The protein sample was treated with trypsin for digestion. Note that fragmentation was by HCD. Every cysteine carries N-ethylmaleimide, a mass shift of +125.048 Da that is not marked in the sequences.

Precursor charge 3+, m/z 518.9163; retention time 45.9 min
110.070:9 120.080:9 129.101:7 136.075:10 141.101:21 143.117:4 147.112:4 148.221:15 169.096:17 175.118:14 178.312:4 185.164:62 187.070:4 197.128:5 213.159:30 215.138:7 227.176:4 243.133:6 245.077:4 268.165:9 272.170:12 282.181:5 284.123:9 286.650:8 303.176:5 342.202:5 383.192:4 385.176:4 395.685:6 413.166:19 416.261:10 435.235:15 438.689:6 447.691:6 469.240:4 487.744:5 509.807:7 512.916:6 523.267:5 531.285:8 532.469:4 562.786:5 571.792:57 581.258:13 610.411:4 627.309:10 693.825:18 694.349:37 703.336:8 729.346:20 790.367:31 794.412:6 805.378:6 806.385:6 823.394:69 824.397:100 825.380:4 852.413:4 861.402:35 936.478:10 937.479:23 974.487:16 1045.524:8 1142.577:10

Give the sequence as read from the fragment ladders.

A precursor at m/z 518.9163 with charge 3+ means a neutral mass of 1553.727 Da.

y series, C-terminal end first, starting from the mass of water plus a proton (19.018):
y1 175.118: +156.100 = R
y2 272.170: +97.052 = P
y3 435.235: +163.065 = Y
y5 703.336: +268.101 = tentatively H + M, order unknown
y6 790.367: +87.031 = S
y7 861.402: +71.035 = A
y8 974.487: +113.085 = L/I
y9 1045.524: +71.037 = A
y10 1142.577: +97.053 = P
Taking the last y ion from MH+ leaves 412.16 = a stretch that the mass alone does not identify

b ladder (N-terminus first), start = proton (1.007):
b2 169.096: +168.089 = tentatively A + P, order unknown
b3 284.123: +115.027 = D
b4 413.166: +129.043 = E
b6 581.258: +168.092 = tentatively A + P, order unknown
b7 694.349: +113.091 = L/I
b9 852.413: +158.064 = tentatively A + S, or G + T, order unknown

Putting the steps together: {168.089}DEPALAS{268.101}YPR. This is not a full sequence. Read L as L or I.

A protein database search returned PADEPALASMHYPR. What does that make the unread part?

PA weighs 168.090, for the gap of 168.089.
MH weighs 268.099, for the gap of 268.101.
Calculated mass 1553.730 Da; observed 1553.727 Da.

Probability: 99%
Ions assigned: [(110.070, "imm H"), (136.075, "imm Y"), (141.101, "a2"), (169.096, "b2"), (175.118, "y1"), (187.070, "int(AD)"), (245.077, "int(DE)"), (272.170, "y2"), (282.181, "int(PAL)"), (284.123, "b3"), (286.650, "y4 2+"), (395.685, "y6 2+"), (413.166, "b4"), (435.235, "y3"), (487.744, "y8 2+"), (512.916, "precursor-H2O 3+"), (523.267, "y9 2+"), (562.786, "y10-H2O 2+"), (571.792, "y10 2+"), (581.258, "b6"), (627.309, "y11-H2O 2+"), (693.825, "y12 2+"), (694.349, "b7"), (703.336, "y5"), (729.346, "y13 2+"), (790.367, "y6"), (852.413, "b9"), (861.402, "y7"), (974.487, "y8"), (1045.524, "y9"), (1142.577, "y10")]